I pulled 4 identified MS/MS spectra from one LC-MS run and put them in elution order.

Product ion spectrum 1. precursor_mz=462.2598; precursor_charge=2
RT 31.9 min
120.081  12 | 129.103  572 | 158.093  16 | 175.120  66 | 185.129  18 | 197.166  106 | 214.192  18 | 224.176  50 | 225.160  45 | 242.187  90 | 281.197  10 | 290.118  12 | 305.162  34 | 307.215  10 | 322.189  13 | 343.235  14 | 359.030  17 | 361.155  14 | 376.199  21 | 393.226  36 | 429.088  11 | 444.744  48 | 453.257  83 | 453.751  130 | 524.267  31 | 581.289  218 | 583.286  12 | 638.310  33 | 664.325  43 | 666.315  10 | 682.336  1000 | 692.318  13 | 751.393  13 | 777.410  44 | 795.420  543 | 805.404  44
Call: KLTGMAFR (prob. 0.99)
Elemental formula: C41H70N12O10S
Annotation: y6 = 682.336 | y7 = 795.420 | y5 = 581.289 | prec-NH3++ = 453.751 | b2 = 242.187 | prec-H2O++ = 453.257 | y1 = 175.120 | b2-H2O = 224.176 | b2-NH3 = 225.160 | y7-H2O = 777.410 | y6-H2O = 664.325 | y3 = 393.226 | y2-NH3 = 305.162 | y4 = 524.267 | y3-NH3 = 376.199 | a2 = 214.192 | y1-NH3 = 158.093 | int(TGMA) = 361.155 | b3 = 343.235 | y2 = 322.189 | int(TGM) = 290.118 | imm(F) = 120.081

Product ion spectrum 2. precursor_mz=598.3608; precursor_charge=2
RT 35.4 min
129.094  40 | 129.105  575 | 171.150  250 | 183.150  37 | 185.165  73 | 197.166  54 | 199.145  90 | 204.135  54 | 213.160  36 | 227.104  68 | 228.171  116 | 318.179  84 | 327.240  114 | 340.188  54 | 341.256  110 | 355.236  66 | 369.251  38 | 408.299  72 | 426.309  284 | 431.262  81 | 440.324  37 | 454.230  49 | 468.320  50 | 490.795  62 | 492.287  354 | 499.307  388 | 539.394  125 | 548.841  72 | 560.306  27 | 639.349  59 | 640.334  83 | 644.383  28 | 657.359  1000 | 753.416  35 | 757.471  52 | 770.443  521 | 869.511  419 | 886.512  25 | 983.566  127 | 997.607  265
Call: [Acetyl]-VGKVIPELNGK (prob. 0.90)
Elemental formula: C54H94N14O16; Species: Homo sapiens
Annotation: y6 = 657.359 | y7 = 770.443 | y8 = 869.511 | y9++ = 499.307 | y9 = 997.607 | int(KV) = 228.171 | int(KVI) = 341.256 | y3 = 318.179 | y6-NH3 = 640.334 | y4 = 431.262 | int(VI-CO) = 185.165 | int(PE) = 227.104 | y9-NH3++ = 490.795 | y6-H2O = 639.349 | int(IPE) = 340.188 | y2 = 204.135 | int(PELN) = 454.230 | int(VI) = 213.160 | y7-NH3 = 753.416 | y5 = 560.306

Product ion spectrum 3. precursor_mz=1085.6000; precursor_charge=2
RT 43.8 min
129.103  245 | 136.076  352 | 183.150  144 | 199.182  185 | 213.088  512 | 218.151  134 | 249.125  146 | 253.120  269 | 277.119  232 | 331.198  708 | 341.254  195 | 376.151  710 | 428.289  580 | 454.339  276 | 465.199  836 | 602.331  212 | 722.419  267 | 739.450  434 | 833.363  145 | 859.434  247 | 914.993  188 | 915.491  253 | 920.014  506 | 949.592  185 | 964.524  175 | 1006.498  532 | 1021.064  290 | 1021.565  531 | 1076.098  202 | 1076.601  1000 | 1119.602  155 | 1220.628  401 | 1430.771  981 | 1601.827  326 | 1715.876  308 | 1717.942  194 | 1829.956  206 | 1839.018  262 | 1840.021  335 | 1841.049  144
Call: KLVINGNPITIFQERDPSK via the M+1 peak (prob. 0.90)
Elemental formula: C97H161N27O29; Species: Homo sapiens
Annotation: prec-NH3++ = 1076.601 | y12 = 1430.771 | y3 = 331.198 | y8 = 1006.498 | y18++ iso1 = 1021.565 | int(DP) = 213.088 | b16++ = 920.014 | b7 = 739.450 | y10 = 1220.628 | b16 iso1 = 1840.021 | y14 = 1601.827 | y15 = 1715.876 | y18++ = 1021.064 | b4 = 454.339 | b7-NH3 = 722.419 | b16 = 1839.018 | y16++ iso1 = 915.491 | y7 = 859.434 | y1-H2O = 129.103 | y5 = 602.331 | prec-H2O++ = 1076.098 | b3 = 341.254 | y16++ = 914.993 | b9 = 949.592 | y17++ = 964.524 | y9 = 1119.602

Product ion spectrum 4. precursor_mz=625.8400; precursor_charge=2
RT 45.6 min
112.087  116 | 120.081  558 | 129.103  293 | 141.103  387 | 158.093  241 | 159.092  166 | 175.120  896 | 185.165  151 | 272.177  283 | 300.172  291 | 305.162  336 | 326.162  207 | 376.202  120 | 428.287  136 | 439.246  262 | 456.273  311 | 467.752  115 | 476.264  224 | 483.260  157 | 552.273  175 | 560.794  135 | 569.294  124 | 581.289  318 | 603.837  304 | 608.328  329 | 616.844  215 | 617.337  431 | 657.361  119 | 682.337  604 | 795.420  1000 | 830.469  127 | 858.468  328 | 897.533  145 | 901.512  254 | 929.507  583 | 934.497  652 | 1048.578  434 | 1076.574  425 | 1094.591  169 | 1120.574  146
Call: [Carbamyl]-LNGKLTGMAFR (prob. 0.99)
Elemental formula: C54H91N17O15S; Species: Homo sapiens
Annotation: y7 = 795.420 | y1 = 175.120 | y6 = 682.337 | imm(F) = 120.081 | y2-NH3 = 305.162 | y5 = 581.289 | a1 = 129.103 | a3 = 300.172 | y1-NH3 = 158.093 | y10 = 1094.591 | y3-NH3 = 376.202 | imm(R-NH3) = 112.087

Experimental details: Sample from Homo sapiens. Tandem mass spectra were obtained by HCD.